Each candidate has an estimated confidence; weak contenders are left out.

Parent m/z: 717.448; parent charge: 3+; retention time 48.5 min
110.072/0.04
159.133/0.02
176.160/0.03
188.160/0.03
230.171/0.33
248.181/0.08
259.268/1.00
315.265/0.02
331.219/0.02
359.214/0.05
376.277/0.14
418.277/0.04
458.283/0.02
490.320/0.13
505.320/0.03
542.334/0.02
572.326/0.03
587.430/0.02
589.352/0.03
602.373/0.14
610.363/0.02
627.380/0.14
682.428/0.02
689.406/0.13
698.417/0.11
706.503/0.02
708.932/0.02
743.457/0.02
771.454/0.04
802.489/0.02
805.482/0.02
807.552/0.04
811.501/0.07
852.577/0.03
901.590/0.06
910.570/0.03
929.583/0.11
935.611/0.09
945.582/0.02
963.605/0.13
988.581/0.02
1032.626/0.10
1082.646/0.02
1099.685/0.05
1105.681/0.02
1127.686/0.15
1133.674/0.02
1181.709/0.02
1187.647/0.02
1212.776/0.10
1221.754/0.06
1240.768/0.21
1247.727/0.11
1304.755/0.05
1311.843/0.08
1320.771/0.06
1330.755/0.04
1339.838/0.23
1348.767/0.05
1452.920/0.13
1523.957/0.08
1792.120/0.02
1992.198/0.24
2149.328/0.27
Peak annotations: whole tag = 230.171, b8 = 1339.838, b7 = 1240.768, b6 = 1127.686, y1 = 376.277, y9-H2O(2+) = 602.373, y3 = 627.380, y2 = 490.320, b9 = 1452.920, y4 = 698.417, b4 = 929.583, a7 = 1212.776, b10 = 1523.957, a8 = 1311.843, y5 = 811.501, a4 = 901.590, y9 = 1221.754, a6 = 1099.685, b1 = 359.214, imm H = 110.072, y6 = 910.570, b3 = 572.326, y12 = 1792.120, b2 = 458.283, a1 = 331.219
ID: [TMT6plex]-EVNK[TMT6plex]PTLVIAHNK[TMT6plex] (0.99)
Modified residues: a TMT 6/10/11-plex tag on the N-terminus, a TMT 6/10/11-plex tag on K4 and a TMT 6/10/11-plex tag on K13; Molecular formula: C89[13C]12H171N22[15N]3O25; Theoretical neutral mass: 2149.3192 Da; Share of listed intensity explained: 46%; Backbone bonds with an ion: 11 of 12; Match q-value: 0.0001; Observed mass: 2149.322 Da; Order not fixed by the main ion series: P5-T6

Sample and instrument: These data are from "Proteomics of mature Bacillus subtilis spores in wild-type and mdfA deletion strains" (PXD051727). Organism(s): Bacillus subtilis PY79. Sample details: strain: PY79; material: mature spores; extract: high pH reversed-phase peptide fraction; fraction: 6. The protein sample was treated with trypsin for digestion. The data come from Orbitrap Fusion.